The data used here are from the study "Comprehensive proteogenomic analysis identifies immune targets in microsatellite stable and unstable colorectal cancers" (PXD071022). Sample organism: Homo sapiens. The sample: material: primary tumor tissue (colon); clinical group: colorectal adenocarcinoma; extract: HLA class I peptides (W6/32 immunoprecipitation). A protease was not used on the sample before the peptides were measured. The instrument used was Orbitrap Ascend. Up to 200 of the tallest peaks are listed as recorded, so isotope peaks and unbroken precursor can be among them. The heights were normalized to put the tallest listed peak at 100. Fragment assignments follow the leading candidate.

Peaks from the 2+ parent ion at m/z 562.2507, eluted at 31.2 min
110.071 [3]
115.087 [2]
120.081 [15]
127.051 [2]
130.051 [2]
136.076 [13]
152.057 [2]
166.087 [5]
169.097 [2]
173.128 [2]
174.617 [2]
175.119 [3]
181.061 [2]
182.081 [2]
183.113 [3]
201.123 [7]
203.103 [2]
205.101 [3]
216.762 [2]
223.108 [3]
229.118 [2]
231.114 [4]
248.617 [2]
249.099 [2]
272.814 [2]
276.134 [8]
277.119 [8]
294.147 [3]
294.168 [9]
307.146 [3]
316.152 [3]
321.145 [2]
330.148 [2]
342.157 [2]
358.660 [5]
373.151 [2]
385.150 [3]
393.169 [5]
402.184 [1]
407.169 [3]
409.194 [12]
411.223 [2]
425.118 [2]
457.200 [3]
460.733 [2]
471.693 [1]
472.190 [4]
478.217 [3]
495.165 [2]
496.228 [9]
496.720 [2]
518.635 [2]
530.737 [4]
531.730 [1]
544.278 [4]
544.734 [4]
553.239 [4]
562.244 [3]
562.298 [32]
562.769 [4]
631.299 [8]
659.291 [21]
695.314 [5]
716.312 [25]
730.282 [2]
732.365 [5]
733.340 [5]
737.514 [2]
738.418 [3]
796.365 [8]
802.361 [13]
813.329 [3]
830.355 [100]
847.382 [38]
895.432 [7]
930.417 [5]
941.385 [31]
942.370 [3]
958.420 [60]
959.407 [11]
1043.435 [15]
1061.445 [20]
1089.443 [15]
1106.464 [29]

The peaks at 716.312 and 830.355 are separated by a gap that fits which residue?
The difference is 114.043, which corresponds to asparagine (N), residue mass 114.043.

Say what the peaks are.
166.087 -> y1, 294.147 -> y2, 294.168 -> b2, 409.194 -> b3, 496.228 -> b4, 248.617 -> b4(2+), 659.291 -> b5, 330.148 -> b5(2+), 716.312 -> b6, 358.660 -> b6(2+), 830.355 -> b7, 958.420 -> b8, 276.134 -> y2-H2O, 277.119 -> y2-NH3, 478.217 -> b4-H2O, 321.145 -> b5-H2O(2+), 813.329 -> b7-NH3, 407.169 -> b7-NH3(2+), 941.385 -> b8-NH3, 631.299 -> a5, 802.361 -> a7, 930.417 -> a8, 110.071 -> imm(H), 120.081 -> imm(F), 136.076 -> imm(Y)

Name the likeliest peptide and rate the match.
{"RHDSYGNQF": "99%"}

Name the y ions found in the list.
y1 and y2.

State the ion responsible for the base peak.
Identity of m/z 830.355: b7 - the first 7 residues (RHDSYGN), charge 1+.

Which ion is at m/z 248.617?
That's b4(2+) at m/z 248.617, in other words the first 4 residues (RHDS), charge 2+.